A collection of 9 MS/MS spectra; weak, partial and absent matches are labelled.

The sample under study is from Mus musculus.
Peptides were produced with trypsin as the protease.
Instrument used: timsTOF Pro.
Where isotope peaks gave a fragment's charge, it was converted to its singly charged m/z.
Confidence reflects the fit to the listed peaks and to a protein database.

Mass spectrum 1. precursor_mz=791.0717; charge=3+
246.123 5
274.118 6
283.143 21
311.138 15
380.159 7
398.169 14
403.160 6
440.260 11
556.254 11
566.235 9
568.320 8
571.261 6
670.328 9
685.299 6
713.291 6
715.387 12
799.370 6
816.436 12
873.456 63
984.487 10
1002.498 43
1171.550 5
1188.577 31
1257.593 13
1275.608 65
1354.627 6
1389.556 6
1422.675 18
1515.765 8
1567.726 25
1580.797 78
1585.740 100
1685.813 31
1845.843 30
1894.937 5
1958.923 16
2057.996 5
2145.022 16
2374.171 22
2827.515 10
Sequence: LLSVLC[Carbamidomethyl]PEESM[Oxidation]IHSSAQIVNK (probable)
Peak assignments: 1257.593 -> b11-H2O+; 1685.813 -> y15+; 1845.843 -> y16+; 1894.937 -> y17-CH4SO+; 1958.923 -> y17+; 2057.996 -> y18+; 2145.022 -> y19+

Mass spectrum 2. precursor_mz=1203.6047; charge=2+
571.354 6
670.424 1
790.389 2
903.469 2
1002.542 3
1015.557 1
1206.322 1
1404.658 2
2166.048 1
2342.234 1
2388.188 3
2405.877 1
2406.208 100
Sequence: LQC[Carbamidomethyl]LGFALVGGC[Carbamidomethyl]DPTM[Oxidation]VPSVLR (probable)
Peak assignments: 571.354 -> y5+; 670.424 -> y6+; 790.389 -> b7+; 903.469 -> b8+; 1002.542 -> b9+; 1015.557 -> y9+; 1404.658 -> y13+

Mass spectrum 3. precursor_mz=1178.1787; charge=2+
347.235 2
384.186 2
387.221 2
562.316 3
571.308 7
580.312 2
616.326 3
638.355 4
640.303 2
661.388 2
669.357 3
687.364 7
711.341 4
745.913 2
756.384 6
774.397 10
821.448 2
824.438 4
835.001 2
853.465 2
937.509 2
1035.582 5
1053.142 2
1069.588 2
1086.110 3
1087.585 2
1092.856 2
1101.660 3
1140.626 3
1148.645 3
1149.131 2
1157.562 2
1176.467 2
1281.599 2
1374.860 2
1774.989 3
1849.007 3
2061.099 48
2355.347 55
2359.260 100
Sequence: ALSGTSVASPVVAGAVTLLVSTVQK (probable)
Peak assignments: 562.316 -> y5+; 616.326 -> b7+; 661.388 -> y6+; 669.357 -> b8-H2O+; 687.364 -> b8+; 756.384 -> b9-H2O+; 774.397 -> b9+; 835.001 -> y17++; 1069.588 -> b12+; 1086.110 -> y23++; 1140.626 -> b13+; 2355.347 -> prec+

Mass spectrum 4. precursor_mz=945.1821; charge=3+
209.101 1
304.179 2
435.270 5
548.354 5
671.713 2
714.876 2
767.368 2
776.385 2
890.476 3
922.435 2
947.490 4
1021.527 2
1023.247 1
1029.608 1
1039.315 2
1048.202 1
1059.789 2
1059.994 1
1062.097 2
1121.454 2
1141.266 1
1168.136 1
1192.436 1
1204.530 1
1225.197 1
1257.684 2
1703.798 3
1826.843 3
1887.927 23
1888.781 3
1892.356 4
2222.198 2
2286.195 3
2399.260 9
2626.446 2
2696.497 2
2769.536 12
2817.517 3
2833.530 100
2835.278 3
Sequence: HALIIYDDLSKQAVAYRQM[Oxidation]SLLLR (uncertain)
Peak assignments: 209.101 -> b2+; 304.179 -> b3-H2O+; 435.270 -> b4+; 548.354 -> b5+; 2222.198 -> y19-CH4SO+; 2286.195 -> y19+; 2399.260 -> y20+; 2696.497 -> y23+; 2833.530 -> prec+

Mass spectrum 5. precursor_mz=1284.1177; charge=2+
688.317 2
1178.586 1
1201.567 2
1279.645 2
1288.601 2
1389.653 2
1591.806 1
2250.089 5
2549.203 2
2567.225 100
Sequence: IGM[Oxidation]PC[Carbamidomethyl]LTLYLTSPSESLGAGSDGPK (uncertain)
Peak assignments: 688.317 -> b6+; 1178.586 -> b10+; 1201.567 -> y13+; 1279.645 -> b11+; 1288.601 -> y14+; 1389.653 -> y15+; 2250.089 -> y22+; 2567.225 -> prec+

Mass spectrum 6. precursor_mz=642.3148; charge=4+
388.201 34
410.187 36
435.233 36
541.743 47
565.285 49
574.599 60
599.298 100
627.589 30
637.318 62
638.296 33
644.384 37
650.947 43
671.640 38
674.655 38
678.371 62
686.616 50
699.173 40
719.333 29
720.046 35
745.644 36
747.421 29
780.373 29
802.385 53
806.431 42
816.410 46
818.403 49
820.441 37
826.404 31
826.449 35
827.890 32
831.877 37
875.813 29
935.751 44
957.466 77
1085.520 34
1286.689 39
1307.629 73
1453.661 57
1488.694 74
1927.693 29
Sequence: VQGPWSFIYYQASSHHLWFGR (probable)
Peak assignments: 565.285 -> y4+; 599.298 -> y10++; 638.296 -> b6-NH3+; 678.371 -> y5+; 780.373 -> y19+++; 802.385 -> b7+; 1085.520 -> b18-H2O++; 1307.629 -> y11-H2O+; 1488.694 -> y12+

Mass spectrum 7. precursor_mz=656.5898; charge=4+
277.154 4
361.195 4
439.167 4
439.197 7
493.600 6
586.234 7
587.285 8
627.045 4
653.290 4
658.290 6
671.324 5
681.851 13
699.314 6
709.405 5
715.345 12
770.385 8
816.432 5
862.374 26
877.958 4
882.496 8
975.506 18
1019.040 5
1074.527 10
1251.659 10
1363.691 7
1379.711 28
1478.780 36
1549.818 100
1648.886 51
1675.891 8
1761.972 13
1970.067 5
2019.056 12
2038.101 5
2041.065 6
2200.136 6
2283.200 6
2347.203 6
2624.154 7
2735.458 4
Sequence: LYFYQM[Oxidation]LVAVQYLHENGIIHR (secure)
Peak assignments: 277.154 -> b2+; 439.167 -> int YQM[Oxidation]; 439.197 -> int FYQ; 493.600 -> y12+++; 586.234 -> int FYQM[Oxidation]; 587.285 -> b4+; 681.851 -> y11-NH3++; 709.405 -> y6+; 715.345 -> b5+; 816.432 -> y14-NH3++; 862.374 -> b6+; 975.506 -> y8+; 1019.040 -> y17++; 1074.527 -> b8+; 1251.659 -> y10+; 1379.711 -> y11+; 1478.780 -> y12+; 1549.818 -> y13+; 1648.886 -> y14+; 1761.972 -> y15+; 2019.056 -> y17-H2O+; 2200.136 -> y18+; 2283.200 -> y19-CH4SO+; 2347.203 -> y19+

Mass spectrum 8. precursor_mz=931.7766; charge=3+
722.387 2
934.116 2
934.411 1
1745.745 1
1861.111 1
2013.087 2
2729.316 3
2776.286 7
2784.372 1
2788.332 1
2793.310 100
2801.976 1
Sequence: LGLYTNTEHHSM[Oxidation]TEDVNLSTVM[Oxidation]LR (uncertain)
Peak assignments: 722.387 -> y6+; 1745.745 -> b15+; 2793.310 -> prec+

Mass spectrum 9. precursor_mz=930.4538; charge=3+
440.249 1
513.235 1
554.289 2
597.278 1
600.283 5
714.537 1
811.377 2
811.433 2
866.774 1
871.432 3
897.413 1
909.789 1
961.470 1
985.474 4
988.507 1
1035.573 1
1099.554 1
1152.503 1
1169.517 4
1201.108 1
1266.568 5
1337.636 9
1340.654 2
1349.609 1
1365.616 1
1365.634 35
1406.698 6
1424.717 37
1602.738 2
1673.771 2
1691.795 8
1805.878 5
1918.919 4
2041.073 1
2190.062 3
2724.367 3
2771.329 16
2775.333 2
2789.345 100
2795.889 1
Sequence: LHM[Oxidation]AQHYQSGPVPGTAINGTLPLSHM[Oxidation] (probable)
Peak assignments: 440.249 -> int PGTAI; 513.235 -> b8++; 554.289 -> int PGTAIN; 597.278 -> b5+; 600.283 -> y5+; 871.432 -> y8+; 985.474 -> y9+; 1169.517 -> b10+; 1266.568 -> b11+; 1337.636 -> a12+; 1365.634 -> b12+; 1406.698 -> y14-H2O+; 1424.717 -> y14+; 1602.738 -> b15-H2O+; 1673.771 -> b16-H2O+; 1691.795 -> b16+; 1918.919 -> b18+; 2190.062 -> b21+; 2789.345 -> prec+